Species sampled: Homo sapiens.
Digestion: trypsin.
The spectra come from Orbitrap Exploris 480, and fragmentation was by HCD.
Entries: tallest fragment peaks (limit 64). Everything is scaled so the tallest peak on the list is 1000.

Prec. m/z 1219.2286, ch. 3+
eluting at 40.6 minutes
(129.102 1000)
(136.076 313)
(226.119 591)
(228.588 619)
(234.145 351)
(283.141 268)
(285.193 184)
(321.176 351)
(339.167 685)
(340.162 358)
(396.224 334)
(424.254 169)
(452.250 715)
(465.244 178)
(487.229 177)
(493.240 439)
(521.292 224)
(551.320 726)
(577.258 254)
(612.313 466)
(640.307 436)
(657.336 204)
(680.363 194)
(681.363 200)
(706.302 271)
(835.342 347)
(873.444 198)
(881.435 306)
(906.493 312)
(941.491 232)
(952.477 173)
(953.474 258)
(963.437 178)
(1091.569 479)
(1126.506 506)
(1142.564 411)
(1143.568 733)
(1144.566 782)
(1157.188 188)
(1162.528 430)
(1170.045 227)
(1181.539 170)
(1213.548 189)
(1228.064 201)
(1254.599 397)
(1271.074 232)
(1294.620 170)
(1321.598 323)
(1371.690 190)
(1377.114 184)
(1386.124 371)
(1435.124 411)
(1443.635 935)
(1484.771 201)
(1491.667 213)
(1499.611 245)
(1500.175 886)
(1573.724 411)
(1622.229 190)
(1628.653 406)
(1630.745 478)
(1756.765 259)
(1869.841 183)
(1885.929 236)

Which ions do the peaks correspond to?
234.15 → y2 +SK
577.26 → y5 +NND
706.30 → y6 +E
835.34 → y7 +E
963.44 → y8 +K
1126.51 → y9 +Y
1499.61 → y12 +EED
1628.65 → y13 +E
1756.77 → y14 +K
1869.84 → y15 +L
1170.05 → y19 2+
1271.07 → y21 2+ +SD
1321.60 → y22 2+ +T
1386.12 → y23 2+ +E
1443.64 → y24 2+ +D
1500.18 → y25 2+ +I
1573.72 → y26 2+ +F
1630.75 → y27 2+ +N
1162.53 → y29 3+ +PQ
1181.54 → y30 3+ +G
396.22 → b4
657.34 → b6 +NF
1143.57 → b20 2+
129.10 → y1-H2O
1377.11 → y23-H2O 2+
1435.12 → y24-NH3 2+
1491.67 → y25-NH3 2+
1622.23 → y27-NH3 2+
493.24 → b5-NH3
640.31 → b6-NH3
1213.55 → prec-NH3 3+
226.12 → int. PQ
283.14 → int. GPQ
340.16 → int. PQN
487.23 → int. PQNF
136.08 → Y immonium

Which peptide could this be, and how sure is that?
LGPQNFIDETSDIENLLKEEEDYKEENNDSK
Est. probability: 99%